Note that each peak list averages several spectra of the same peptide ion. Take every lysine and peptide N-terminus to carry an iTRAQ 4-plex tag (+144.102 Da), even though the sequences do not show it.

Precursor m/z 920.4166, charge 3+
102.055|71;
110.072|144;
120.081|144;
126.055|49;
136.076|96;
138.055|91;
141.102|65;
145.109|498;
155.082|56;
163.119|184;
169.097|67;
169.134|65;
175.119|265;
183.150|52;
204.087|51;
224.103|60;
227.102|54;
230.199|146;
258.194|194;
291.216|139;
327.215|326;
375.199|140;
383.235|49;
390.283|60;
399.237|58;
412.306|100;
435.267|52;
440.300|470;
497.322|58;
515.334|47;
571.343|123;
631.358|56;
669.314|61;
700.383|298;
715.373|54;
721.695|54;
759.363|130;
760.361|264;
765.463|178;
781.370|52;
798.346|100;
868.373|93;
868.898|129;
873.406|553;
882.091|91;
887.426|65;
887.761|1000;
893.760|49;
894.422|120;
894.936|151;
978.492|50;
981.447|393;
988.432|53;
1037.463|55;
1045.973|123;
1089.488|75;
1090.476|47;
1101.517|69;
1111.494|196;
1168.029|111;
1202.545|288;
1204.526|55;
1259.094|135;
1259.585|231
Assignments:
175.119  y1 +R
375.199  y3 +AE
759.363  y7
873.406  y8 +N
988.432  y9 +D
1101.517  y10 +I
760.361  y13^2 +FRD
981.447  y17^2
1045.973  y18^2 +E
1168.029  y20^2 +LM
258.194  b1 +L
669.314  b4 +S[Phospho]LM
1111.494  b8
1037.463  y18-NH3^2
1202.545  y21-H3PO4^2
327.215  b2-H3PO4
440.300  b3-H3PO4
571.343  b4-H3PO4
700.383  b5-H3PO4
894.936  b14-H3PO4^2
230.199  a1
887.761  prec-H3PO4^3
227.102  EP internal
102.055  E immonium
120.081  F immonium
145.109  intact tag
Peptide: LS[Phospho]LMEPESEFRDIDNPSAEAER, confident, 99%
Chemical formula: C110[13C]3H180N30[15N]O45PS
Calculated mass: 2758.2279 Da
Bonds covered: 12 of 21
Protein's organism: Mus musculus

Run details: Material from Mus musculus was analysed. The experiment used HCD for fragmentation.